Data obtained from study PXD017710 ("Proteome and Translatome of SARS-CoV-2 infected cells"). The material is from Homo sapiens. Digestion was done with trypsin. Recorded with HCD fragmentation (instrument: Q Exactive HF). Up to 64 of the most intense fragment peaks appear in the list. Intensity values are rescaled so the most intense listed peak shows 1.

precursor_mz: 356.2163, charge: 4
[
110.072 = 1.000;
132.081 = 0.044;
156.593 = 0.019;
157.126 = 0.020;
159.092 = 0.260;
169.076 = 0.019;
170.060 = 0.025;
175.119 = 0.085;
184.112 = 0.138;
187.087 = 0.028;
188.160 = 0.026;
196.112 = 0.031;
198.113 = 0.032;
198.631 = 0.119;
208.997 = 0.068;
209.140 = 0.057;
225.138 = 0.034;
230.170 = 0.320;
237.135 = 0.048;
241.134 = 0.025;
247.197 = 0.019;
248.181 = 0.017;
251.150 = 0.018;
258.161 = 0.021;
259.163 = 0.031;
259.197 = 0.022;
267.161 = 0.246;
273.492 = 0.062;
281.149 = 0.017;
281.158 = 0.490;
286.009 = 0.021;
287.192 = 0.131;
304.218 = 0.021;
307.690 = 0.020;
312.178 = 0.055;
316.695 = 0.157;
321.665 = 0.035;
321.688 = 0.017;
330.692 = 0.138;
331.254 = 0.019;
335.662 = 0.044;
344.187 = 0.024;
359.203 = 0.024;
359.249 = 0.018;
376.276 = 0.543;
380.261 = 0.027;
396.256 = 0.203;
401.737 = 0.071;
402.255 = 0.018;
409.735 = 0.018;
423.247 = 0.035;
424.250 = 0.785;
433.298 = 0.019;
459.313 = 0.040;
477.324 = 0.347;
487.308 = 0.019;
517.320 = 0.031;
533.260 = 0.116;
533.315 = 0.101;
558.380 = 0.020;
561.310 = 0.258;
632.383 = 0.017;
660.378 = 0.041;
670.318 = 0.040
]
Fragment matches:
376.276 → y1 +K[TMT6plex]
477.324 → y2 +T
287.192 → b1 +[TMT6plex]-G
424.250 → b2 +H
561.310 → b3 +H
281.158 → b3²⁺
660.378 → b4 +V
330.692 → b4²⁺
359.249 → y1-NH3
459.313 → y2-H2O
558.380 → y3-H2O
321.688 → b4-H2O²⁺
259.197 → a1
396.256 → a2
533.315 → a3
632.383 → a4
209.140 → internal-HV-CO
237.135 → internal-HV
110.072 → immonium H
159.092 → immonium W
230.170 → tag ion
Candidates, best first:
1) [TMT6plex]-GHHVWVTK[TMT6plex], probability 99%
Modifications: a TMT 6/10/11-plex tag on the N-terminus and a TMT 6/10/11-plex tag on K8 | Molecular formula: C61[13C]8H106N16[15N]2O14 | Precursor error: +1.1 ppm | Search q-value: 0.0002 | Protein: Large ribosomal subunit protein mL46 (MRPL46, Q9H2W6) | Measured neutral mass: 1420.836 Da